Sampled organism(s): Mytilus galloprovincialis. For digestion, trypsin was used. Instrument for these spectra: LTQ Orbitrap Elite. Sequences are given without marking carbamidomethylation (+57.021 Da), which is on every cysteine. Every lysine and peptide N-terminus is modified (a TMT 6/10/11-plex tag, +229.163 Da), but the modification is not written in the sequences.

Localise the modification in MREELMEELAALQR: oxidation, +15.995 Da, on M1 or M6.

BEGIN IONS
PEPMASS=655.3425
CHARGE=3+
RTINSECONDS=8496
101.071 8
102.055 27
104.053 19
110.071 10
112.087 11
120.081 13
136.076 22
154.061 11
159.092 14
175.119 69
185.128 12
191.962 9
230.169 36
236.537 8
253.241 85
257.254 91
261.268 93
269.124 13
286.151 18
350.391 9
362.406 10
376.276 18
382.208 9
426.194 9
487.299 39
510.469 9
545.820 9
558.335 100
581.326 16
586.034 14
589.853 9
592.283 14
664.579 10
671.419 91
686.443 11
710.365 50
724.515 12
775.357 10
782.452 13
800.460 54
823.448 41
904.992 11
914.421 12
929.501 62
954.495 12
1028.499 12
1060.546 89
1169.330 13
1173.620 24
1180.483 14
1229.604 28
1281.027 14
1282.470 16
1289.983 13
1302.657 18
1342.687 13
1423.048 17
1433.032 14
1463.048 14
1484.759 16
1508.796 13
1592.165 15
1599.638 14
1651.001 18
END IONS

The position is M1, as in M(+15.99)REELMEELAALQR. Localization to M1 is in line with y9 at 1060.546, y10 at 1173.620 and y11 at 1302.657; localization to M6 is not.

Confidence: 99%
Fragment matches: 101.07 [imm(Q)] | 102.06 [imm(E)] | 104.05 [imm(M)] | 112.09 [imm(R-NH3)] | 175.12 [y1] | 230.17 [whole tag] | 286.15 [y2-NH3] | 487.30 [y4] | 558.34 [y5] | 671.42 [y6] | 782.45 [y7-H2O] | 800.46 [y7] | 929.50 [y8] | 1060.55 [y9] | 1173.62 [y10] | 1229.60 [b8-CH4SO] | 1302.66 [y11] | 1342.69 [b9-CH4SO] | 1484.76 [b11-CH4SO]